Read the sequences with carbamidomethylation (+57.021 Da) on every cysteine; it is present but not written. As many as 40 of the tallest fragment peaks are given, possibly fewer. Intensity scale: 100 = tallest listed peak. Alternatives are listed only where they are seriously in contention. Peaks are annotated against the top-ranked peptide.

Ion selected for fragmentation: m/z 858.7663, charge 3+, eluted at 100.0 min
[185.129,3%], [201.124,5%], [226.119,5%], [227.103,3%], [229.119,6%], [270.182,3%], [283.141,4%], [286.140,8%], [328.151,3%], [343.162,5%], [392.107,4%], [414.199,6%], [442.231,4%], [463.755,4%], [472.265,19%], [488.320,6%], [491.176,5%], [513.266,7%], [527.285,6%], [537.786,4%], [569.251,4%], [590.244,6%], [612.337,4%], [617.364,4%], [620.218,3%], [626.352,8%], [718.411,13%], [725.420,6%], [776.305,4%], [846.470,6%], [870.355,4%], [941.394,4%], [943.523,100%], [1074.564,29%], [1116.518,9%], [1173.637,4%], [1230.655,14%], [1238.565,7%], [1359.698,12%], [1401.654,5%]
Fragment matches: 488.320 = y4, 617.364 = y5, 718.411 = y6, 846.470 = y7, 943.523 = y8, 472.265 = y8++, 1074.564 = y9, 537.786 = y9++, 1173.637 = y10, 1230.655 = y11, 1359.698 = y12, 185.129 = b2, 527.285 = b6, 626.352 = b7, 725.420 = b8, 1116.518 = b11, 1401.654 = b14, 463.755 = y8-NH3++, 201.124 = internal TV, 226.119 = internal PQ, 229.119 = internal ID, 270.182 = internal AVV, 286.140 = internal IDG, 343.162 = internal DGAV, 392.107 = internal CCA, 491.176 = internal VCCA
Putative IDs:
  AIDGAVVVCCAVEGVMPQTETVLR, near certain
Elemental formula: C108H184N30O36S3
Theoretical neutral mass: 2573.2652 Da
Mass error: +4.6 ppm
Backbone bonds with an ion: 14 of 23
Protein match: Elongation factor 2 (fusA, Q6LXI2)
Location: 111-134

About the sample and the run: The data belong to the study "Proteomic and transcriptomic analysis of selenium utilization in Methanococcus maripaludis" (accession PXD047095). Sample species: Methanococcus maripaludis. Cell pellets lysed in urea/thiourea, reduced with DTT, alkylated with iodoacetamide, trypsin digested, ZipTip C18 desalted; nanoLC on Acclaim PepMap C18 with label-free DDA on a Q Exactive HF via NanoMate. Conditions of this sample: strain: JJ (DSM 2067); genome: CP026606; material: cells; medium: McSe medium. Proteins were digested with trypsin. The spectra were recorded with HCD fragmentation.